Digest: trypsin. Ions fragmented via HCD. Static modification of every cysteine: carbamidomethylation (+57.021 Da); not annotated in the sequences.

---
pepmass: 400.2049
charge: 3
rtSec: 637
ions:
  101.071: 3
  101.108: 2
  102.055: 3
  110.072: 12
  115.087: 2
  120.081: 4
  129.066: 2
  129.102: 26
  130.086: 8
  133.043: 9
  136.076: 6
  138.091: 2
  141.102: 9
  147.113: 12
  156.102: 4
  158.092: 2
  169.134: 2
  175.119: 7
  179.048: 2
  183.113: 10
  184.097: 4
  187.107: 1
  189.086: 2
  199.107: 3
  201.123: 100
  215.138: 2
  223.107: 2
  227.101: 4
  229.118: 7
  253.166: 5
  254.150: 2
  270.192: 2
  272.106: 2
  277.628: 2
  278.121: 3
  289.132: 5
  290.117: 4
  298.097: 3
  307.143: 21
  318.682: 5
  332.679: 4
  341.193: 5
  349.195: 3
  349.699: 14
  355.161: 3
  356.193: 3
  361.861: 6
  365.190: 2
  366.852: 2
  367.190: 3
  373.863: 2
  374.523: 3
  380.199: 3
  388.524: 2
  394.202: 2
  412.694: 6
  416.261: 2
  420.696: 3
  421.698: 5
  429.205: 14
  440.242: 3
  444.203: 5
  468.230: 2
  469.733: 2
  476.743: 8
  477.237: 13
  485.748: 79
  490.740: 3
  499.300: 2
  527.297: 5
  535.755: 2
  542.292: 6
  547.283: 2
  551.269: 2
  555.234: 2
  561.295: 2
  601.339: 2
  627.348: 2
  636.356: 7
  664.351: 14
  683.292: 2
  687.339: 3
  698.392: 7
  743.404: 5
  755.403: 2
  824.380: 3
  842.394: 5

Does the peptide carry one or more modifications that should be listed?
No.

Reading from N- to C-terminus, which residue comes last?
K = lysine.

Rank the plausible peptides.
DLLREQHCK
Estimated confidence: almost certain
Could also be: nothing close

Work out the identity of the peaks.
imm Q (101.07), imm K (101.11), imm E (102.06), imm H (110.07), y1-H2O (129.10), y1-NH3 (130.09), imm C(cam) (133.04), y1 (147.11), a2 (201.12), b2 (229.12), internal LR (270.19), y4-NH3(2+) (278.12), y2-H2O (289.13), y2-NH3 (290.12), internal HC (298.10), y2 (307.14), y8(3+) (361.86), parent-H2O(3+) (394.20), y6-NH3(2+) (420.70), y6(2+) (429.21), y3 (444.20), y7-H2O(2+) (476.74), y7-NH3(2+) (477.24), y7(2+) (485.75), internal LREQ (527.30), y8(2+) (542.29), internal REQH (551.27), y4-NH3 (555.23), b5 (627.35), y5-H2O (683.29), b6 (755.40)